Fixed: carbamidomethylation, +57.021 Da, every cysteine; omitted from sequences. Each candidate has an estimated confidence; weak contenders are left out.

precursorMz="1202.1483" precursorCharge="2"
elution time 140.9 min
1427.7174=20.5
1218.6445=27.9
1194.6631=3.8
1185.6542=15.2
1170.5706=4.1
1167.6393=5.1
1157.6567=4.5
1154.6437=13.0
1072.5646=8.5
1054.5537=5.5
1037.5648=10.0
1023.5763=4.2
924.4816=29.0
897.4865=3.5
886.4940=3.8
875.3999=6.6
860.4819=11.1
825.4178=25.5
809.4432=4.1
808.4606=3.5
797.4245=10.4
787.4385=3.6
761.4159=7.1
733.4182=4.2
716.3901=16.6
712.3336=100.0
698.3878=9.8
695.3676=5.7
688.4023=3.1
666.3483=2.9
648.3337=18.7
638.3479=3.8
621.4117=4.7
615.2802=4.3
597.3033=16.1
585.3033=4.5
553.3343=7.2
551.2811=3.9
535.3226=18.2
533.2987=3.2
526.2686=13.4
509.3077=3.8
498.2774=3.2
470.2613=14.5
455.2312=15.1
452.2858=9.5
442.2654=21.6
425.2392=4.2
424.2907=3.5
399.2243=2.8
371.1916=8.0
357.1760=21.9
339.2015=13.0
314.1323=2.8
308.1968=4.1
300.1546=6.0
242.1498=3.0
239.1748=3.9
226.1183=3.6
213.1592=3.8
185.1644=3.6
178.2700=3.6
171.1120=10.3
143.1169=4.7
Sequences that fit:
#1 AVEGIPAGLLTYPPLM(ox)AADIVLY (confidence 0.90)
Modified residues: oxidation on M16
Chemical formula: C113H179N23O32S
Calculated mass: 2402.2807 Da
Share of listed intensity explained: 25%
Bond coverage: 8 of 22
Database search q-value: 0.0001
Protein: Tryptophan--tRNA ligase (trpS, P67592)
Residues: 115-137
Taxon: Staphylococcus aureus
Specificity: one end was not made by the enzyme
Order taken from the database: A1-V2, P6-A7, L10-Y12, P13-Y23
Ions assigned: 1218.6445 = y11 | 171.1120 = b2 | 300.1546 = b3 | 357.1760 = b4 | 470.2613 = b5 | 638.3479 = b7 | 695.3676 = b8 | 808.4606 = b9 | 1185.6542 = b12 | 1154.6437 = y11-64 | 1167.6393 = b12-18 | 143.1169 = a2 | 442.2654 = a5 | 1157.6567 = a12

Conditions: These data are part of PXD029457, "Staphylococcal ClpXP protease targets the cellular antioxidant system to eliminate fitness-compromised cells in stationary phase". The sample is from Staphylococcus aureus. The study asks how Staphylococcus aureus maintains population fitness in stationary phase after growth with excess glucose, proposing that acetate-induced protein damage triggers ClpXP-dependent cell death by degrading antioxidant capacity. Proteomes of a clpP mutant and wild type were compared in stationary phase, with three biological replicates per group. Protease: trypsin. MS used: Orbitrap Fusion Lumos.